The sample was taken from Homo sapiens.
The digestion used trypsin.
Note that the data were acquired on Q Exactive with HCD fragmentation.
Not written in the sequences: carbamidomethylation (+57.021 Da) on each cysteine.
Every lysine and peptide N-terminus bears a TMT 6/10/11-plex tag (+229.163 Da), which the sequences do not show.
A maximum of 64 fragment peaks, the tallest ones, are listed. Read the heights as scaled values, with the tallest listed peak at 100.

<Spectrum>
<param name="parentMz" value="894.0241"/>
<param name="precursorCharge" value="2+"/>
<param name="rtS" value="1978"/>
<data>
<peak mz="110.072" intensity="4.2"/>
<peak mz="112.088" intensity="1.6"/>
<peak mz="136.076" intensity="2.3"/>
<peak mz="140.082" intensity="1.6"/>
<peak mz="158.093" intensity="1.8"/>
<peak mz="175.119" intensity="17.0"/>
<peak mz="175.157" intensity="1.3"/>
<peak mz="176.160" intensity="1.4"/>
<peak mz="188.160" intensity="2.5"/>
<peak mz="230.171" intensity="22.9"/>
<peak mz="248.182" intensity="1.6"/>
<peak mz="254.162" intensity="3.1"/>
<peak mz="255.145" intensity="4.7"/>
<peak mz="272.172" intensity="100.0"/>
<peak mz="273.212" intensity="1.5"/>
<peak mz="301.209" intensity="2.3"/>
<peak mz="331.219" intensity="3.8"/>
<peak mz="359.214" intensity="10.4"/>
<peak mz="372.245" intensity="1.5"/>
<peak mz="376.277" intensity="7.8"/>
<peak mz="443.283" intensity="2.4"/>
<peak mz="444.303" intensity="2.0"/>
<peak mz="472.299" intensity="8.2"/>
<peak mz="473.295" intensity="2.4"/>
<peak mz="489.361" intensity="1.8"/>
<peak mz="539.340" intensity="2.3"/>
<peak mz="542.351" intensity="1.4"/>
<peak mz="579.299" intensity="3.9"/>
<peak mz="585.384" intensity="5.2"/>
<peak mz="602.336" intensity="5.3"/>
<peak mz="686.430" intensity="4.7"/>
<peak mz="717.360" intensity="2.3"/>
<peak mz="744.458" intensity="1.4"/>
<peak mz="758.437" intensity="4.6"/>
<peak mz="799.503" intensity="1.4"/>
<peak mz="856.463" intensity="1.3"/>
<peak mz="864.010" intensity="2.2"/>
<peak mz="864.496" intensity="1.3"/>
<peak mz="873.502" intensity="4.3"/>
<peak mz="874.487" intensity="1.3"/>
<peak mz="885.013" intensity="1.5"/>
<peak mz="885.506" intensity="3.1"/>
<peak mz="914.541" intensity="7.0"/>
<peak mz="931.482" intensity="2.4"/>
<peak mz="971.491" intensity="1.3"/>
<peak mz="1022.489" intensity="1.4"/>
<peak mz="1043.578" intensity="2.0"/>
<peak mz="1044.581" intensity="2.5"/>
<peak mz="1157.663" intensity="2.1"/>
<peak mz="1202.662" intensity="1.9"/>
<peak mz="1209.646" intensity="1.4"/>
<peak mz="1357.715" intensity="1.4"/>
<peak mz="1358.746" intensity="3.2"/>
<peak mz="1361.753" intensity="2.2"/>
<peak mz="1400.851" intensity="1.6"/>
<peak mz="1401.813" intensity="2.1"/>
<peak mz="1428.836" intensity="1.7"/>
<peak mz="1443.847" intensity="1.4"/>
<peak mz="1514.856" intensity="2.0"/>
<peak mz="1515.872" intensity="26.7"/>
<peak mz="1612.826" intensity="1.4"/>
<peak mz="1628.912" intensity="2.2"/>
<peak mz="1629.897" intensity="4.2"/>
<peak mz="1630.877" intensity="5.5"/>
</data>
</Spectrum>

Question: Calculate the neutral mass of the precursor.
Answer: The expression (m/z − 1.00728) × 2 evaluates to 1786.034 Da.

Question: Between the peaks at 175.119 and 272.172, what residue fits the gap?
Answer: Gap: 97.053 | Match: proline (P) | Residue mass: 97.053

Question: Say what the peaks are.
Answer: 175.119 = y1 | 272.172 = y2 | 744.458 = y4 | 873.502 = y5 | 1202.662 = y8 | 1428.836 = y10 | 359.214 = b1 | 472.299 = b2 | 585.384 = b3 | 686.430 = b4 | 914.541 = b6 | 1043.578 = b7 | 1400.851 = b8 | 1515.872 = b9 | 758.437 = b9(2+) | 158.093 = y1-NH3 | 254.162 = y2-H2O | 255.145 = y2-NH3 | 331.219 = a1 | 444.303 = a2 | 885.013 = precursor-H2O(2+) | 885.506 = precursor-NH3(2+) | 473.295 = int(KD) | 602.336 = int(DEK) | 717.360 = int(DEKD) | 112.088 = imm(R-NH3) | 230.171 = intact tag | 1044.581 = b7 isotope

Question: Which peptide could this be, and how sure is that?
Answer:
1. ELLTLDEKDPR: 0.99